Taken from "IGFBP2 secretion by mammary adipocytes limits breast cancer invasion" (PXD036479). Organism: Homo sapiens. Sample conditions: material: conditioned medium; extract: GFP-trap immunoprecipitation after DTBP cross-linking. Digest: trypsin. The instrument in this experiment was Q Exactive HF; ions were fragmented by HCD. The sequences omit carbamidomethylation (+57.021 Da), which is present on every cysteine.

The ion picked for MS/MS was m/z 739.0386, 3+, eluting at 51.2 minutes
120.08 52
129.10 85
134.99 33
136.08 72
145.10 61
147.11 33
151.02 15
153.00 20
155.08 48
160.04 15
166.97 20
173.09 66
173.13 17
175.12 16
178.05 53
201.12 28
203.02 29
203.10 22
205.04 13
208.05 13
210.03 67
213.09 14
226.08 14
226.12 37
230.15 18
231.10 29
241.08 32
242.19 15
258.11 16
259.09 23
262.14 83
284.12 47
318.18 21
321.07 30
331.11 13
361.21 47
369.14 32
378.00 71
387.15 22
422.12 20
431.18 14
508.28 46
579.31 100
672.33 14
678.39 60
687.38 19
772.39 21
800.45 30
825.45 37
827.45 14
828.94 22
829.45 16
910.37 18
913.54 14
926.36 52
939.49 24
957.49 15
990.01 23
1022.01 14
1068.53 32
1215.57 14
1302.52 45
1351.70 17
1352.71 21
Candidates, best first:
1. ATEEQLKTVM[Oxidation]ENFVAFVDK - almost certain
Precursor mass error: +2.8 ppm
Bonds covered: 15 of 18
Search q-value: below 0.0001
Taxon: Bos taurus
Measured neutral mass: 2214.094 Da
Order not fixed by the main ion series: A1-T2, K7-V9
Peak assignments:
y1	147.11
y2	262.14
y3	361.21
y4	508.28
y5	579.31
y6	678.39
y7	825.45
y8	939.49
y9	1068.53
y10	1215.57
y13++	772.39
y14++	828.94
y16++	957.49
y17++	1022.01
b2	173.09
b4	431.18
b6	672.33
y1-H2O	129.10
y17-CH4SO++	990.01
b2-H2O	155.08
b3-H2O	284.12
a2	145.10
int. TV-CO	173.13
int. TV	201.12
int. TE-CO	203.10
int. TE-H2O	213.09
int. KT	230.15
int. TE	231.10
int. EE-H2O	241.08
int. LK	242.19
int. EQ	258.11
int. EE	259.09
int. FVA	318.18
int. EEQ-H2O	369.14
int. EEQ	387.15
imm. F	120.08